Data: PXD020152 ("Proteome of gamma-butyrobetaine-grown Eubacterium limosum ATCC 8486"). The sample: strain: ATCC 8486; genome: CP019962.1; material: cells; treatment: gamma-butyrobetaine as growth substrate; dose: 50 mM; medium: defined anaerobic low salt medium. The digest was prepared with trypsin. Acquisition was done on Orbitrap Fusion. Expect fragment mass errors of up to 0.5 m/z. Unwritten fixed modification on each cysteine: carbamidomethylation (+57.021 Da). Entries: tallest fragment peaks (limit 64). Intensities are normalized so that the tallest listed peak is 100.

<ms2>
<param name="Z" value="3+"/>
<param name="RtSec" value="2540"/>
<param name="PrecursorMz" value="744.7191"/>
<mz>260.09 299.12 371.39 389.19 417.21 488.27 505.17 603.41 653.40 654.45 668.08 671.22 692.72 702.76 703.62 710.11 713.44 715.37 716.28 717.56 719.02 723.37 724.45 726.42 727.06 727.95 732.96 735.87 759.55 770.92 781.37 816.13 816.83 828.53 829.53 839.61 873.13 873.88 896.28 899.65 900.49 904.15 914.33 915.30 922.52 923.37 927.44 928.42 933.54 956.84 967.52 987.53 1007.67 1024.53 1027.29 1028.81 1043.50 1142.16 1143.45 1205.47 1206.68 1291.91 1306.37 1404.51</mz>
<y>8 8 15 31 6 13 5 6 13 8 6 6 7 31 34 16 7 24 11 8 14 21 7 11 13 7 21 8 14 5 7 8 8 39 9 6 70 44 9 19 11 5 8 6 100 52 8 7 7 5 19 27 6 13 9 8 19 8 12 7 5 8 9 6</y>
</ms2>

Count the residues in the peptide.
Residue count: 20.

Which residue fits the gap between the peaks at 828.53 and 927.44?
Gap 98.91: valine (V), residue mass 99.07.

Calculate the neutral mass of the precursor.
Take the m/z, subtract 1.00728, multiply what remains by 3, and you get 2231.135 Da.

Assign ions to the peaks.
mz,ion
260.09,y2
299.12,b3
389.19,y3
488.27,y4
505.17,b10-H2O++
603.41,y10++
653.40,b12++
702.76,b13++
715.37,y6
716.28,y6 isotope
759.55,b14++
828.53,y7
829.53,y7 isotope
873.13,b16++
896.28,b9-H2O
914.33,b9
915.30,b9 isotope
922.52,b17++
927.44,y8
967.52,y17++
1024.53,y18++
1027.29,b10
1043.50,b19++
1205.47,y10
1404.51,b13

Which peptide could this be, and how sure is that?
1. NAIENGADEIDYVINIVELK: 0.99

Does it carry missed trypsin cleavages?
Zero missed sites.

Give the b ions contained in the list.
b3, b9, b10, b12, b13, b14, b16, b17 and b19.

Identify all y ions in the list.
y2, y3, y4, y6, y7, y8, y10, y17 and y18.

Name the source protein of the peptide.
Deoxyribose-phosphate aldolase (deoC1_1, A0A6N3GRC2), residues 85 to 104; the same sequence is also encoded elsewhere (other genes: 1).